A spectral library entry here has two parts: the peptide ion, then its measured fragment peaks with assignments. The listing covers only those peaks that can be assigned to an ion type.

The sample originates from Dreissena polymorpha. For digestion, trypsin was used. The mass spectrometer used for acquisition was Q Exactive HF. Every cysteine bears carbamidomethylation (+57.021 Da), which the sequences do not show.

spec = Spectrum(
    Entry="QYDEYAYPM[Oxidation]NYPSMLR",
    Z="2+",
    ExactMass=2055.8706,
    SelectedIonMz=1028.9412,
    peaks=[(175.1189,12,"y1"),(245.0753,25,"int(DE)"),(264.1340,14,"a2"),(274.1179,6,"b2-H2O"),(275.1013,11,"b2-NH3"),(288.2022,3,"y2"),(292.1281,10,"b2"),(389.1434,11,"b3-H2O"),(390.1294,19,"b3-NH3"),(407.1548,6,"b3"),(408.1396,16,"int(YDE)"),(479.1788,7,"int(DEYA)"),(506.2742,2,"y4"),(518.1864,9,"b4-H2O"),(519.1733,24,"b4-NH3"),(522.2008,3,"int(YPM[Oxidation]N)"),(536.1967,3,"b4"),(562.7631,6,"y9(2+)"),(571.2043,3,"int(YDEY)"),(586.2940,3,"y5-NH3"),(603.3267,28,"y5"),(681.2527,8,"b5-H2O"),(682.2367,10,"b5-NH3"),(752.2890,11,"b6-H2O"),(766.3876,7,"y6"),(880.4263,10,"y7"),(1060.5239,100,"y9-CH4SO"),(1124.5229,54,"y9"),(1223.5863,37,"y10-CH4SO"),(1287.5837,14,"y10"),(1294.6224,27,"y11-CH4SO"),(1358.6144,9,"y11")]
)
Chance of being right: 99%

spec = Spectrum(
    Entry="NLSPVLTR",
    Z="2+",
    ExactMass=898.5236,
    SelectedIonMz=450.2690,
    peaks=[(70.0658,32,"imm. P"),(72.0813,11,"imm. V"),(86.0969,94,"imm. L/I"),(87.0557,5,"a1"),(112.0875,1,"imm. R-NH3"),(157.0967,5,"int(SP-CO)"),(158.0925,3,"y1-NH3"),(169.1333,28,"int(PV-CO)"),(175.1189,34,"y1"),(183.1127,32,"int(LS-H2O)"),(185.0914,3,"int(SP)"),(197.1285,23,"int(PV)"),(200.1392,100,"a2"),(201.1233,11,"int(LS)"),(211.1075,33,"b2-NH3"),(215.1393,2,"int(LT)"),(228.1343,54,"b2"),(259.1399,5,"y2-NH3"),(266.1507,2,"int(SPV-H2O)"),(276.1653,8,"y2"),(284.1604,8,"int(SPV)"),(293.1898,16,"y5(2+)"),(297.1547,2,"b3-H2O"),(298.1384,5,"b3-NH3"),(310.2114,5,"int(PVL)"),(315.1648,6,"b3"),(336.7049,2,"y6(2+)"),(372.2248,7,"y3-NH3"),(389.2491,20,"y3"),(397.2452,2,"int(LSPV)"),(488.3198,15,"y4"),(568.3489,3,"y5-NH3"),(585.3722,80,"y5"),(654.3914,3,"y6-H2O"),(672.4033,77,"y6")]
)
Chance of being right: 99%

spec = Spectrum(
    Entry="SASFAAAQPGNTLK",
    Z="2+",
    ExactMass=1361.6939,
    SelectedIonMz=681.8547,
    peaks=[(101.0717,5,"imm. Q"),(115.0870,12,"int(AA-CO)"),(120.0808,31,"imm. F"),(127.0870,5,"int(PG-CO)"),(129.1024,45,"y1-H2O"),(130.0864,6,"y1-NH3"),(131.0815,19,"a2"),(143.0812,4,"int(AA)"),(147.1127,15,"y1"),(155.0820,4,"int(PG)"),(159.0769,25,"b2"),(207.1132,19,"int(SF-CO)"),(226.1185,23,"int(QP)"),(228.0986,16,"b3-H2O"),(235.1083,12,"int(SF)"),(246.1078,14,"b3"),(269.1236,7,"int(PGN)"),(288.1353,8,"int(ASF-H2O)"),(306.1448,15,"int(ASF)"),(370.1698,5,"int(PGNT)"),(375.1660,13,"b4-H2O"),(377.1832,4,"int(ASFA)"),(379.2121,6,"y7(2+)"),(446.2030,8,"b5-H2O"),(483.2567,4,"int(PGNTL)"),(517.2445,7,"b6-H2O"),(532.3123,6,"y5"),(535.2541,6,"b6"),(612.3436,5,"y6-NH3"),(629.3616,100,"y6"),(739.4000,5,"y7-H2O"),(740.4005,24,"y7-NH3"),(828.4529,25,"y8"),(899.4918,36,"y9"),(970.5314,21,"y10")]
)
Chance of being right: 99%

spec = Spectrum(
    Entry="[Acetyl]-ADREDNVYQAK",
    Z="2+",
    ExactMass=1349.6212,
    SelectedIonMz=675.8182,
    peaks=[(101.0712,37,"imm. Q"),(114.0549,4,"b1"),(129.1023,56,"y1-H2O"),(130.0863,29,"y1-NH3"),(136.0757,100,"imm. Y"),(147.1127,44,"y1"),(200.1391,10,"y2-H2O"),(218.1498,50,"y2"),(292.1281,13,"int(YQ)"),(328.1992,13,"y3-H2O"),(329.1806,25,"y3-NH3"),(346.2091,4,"y3"),(509.2678,22,"y4"),(561.7778,5,"y9(2+)"),(629.2501,31,"b5"),(667.3053,9,"precursor-NH3(2+)"),(743.2955,61,"b6"),(814.3669,42,"a7"),(842.3639,93,"b7"),(977.4335,31,"a8"),(1005.4273,58,"b8"),(1105.4879,19,"a9"),(1133.4840,39,"b9")]
)
Chance of being right: 99%